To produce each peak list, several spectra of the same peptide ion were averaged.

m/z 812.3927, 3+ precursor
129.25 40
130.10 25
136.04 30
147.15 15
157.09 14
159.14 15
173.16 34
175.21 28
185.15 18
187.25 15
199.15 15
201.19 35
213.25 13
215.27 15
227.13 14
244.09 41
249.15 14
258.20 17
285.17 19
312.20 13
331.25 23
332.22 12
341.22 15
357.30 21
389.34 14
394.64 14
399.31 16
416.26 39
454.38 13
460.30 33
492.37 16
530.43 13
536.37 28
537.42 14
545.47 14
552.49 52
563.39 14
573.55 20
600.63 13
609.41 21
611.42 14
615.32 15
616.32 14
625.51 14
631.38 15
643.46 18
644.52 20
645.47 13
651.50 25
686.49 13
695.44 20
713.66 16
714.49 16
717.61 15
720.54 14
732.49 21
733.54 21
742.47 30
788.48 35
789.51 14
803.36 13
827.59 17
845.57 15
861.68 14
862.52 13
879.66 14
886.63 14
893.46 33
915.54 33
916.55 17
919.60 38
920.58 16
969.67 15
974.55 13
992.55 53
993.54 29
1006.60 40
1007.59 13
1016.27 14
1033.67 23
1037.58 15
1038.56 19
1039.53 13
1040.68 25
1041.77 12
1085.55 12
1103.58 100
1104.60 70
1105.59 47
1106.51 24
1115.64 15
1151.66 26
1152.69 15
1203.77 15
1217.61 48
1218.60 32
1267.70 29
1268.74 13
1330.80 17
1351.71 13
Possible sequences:
  MFHFNSEVLLNPSMHDTLFR | 99%
Modified residues: none | Monoisotopic mass: 2434.1562 Da | Share of listed intensity explained: 36% | Order not shown by the fragments: M1-H3, N5-E7, T17-F19
Marked peaks:
m/z 175.21: y1+
m/z 536.37: y4+
m/z 651.50: y5+
m/z 788.48: y6+
m/z 919.60: y7+
m/z 460.30: y7++
m/z 1006.60: y8+
m/z 1103.58: y9+
m/z 552.49: y9++
m/z 1217.61: y10+
m/z 609.41: y10++
m/z 1330.80: y11+
m/z 416.26: b3+
m/z 563.39: b4+
m/z 893.46: b7+
m/z 992.55: b8+
m/z 1085.55: y9-H2O+
m/z 789.51: y6+ isotope
m/z 920.58: y7+ isotope
m/z 993.54: b8+ isotope
m/z 1007.59: y8+ isotope
m/z 1104.60: y9+ isotope
m/z 1218.60: y10+ isotope

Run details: organism=Zea mays. Fragmentation method: HCD. Fragments were measured at unit resolution, so match them within 0.5 m/z.